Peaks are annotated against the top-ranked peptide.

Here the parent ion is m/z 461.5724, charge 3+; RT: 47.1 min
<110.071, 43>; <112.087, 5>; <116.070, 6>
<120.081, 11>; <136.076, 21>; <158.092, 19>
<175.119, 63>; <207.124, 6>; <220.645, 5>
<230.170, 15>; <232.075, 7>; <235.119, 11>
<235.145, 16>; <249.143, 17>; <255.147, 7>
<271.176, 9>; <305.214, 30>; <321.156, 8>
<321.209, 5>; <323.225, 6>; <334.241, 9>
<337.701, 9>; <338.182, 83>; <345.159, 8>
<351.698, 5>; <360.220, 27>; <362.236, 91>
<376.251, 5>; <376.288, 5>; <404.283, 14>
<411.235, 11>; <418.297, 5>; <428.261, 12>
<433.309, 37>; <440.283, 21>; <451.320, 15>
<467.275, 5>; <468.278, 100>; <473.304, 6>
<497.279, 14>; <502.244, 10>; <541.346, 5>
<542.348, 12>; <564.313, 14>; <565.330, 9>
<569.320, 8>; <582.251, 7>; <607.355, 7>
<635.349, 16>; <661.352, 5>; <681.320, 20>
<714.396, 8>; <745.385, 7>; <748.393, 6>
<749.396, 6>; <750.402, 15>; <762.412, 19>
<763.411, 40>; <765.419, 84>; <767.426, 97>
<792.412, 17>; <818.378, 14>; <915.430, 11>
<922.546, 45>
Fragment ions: 175.119 is y1; 338.182 is y2; 582.251 is y4; 681.320 is y5; 818.378 is y6; 915.430 is y7; 468.278 is b1; 565.330 is b2; 351.698 is b3++; 158.092 is y1-NH3; 321.156 is y2-NH3; 440.283 is a1; 110.071 is immonium H; 112.087 is immonium R-NH3; 136.076 is immonium Y; 305.214 is intact tag
Interpretation: [TMTpro]-YPHVEDYR
Reliability: 0.99
Also possible: n/a
Mass error: +0.2 ppm
Explained intensity: 36%
Backbone bonds with an ion: 6 of 7
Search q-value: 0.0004
Protein: Proteasome activator complex subunit 3 (Psme3, P61290)

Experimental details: The sample was taken from Mus musculus. Sample conditions: material: chondrocytes; extract: total protein (unenriched); fraction: 07. Enzyme used for proteolysis: trypsin. Acquisition was done on Orbitrap Fusion Lumos.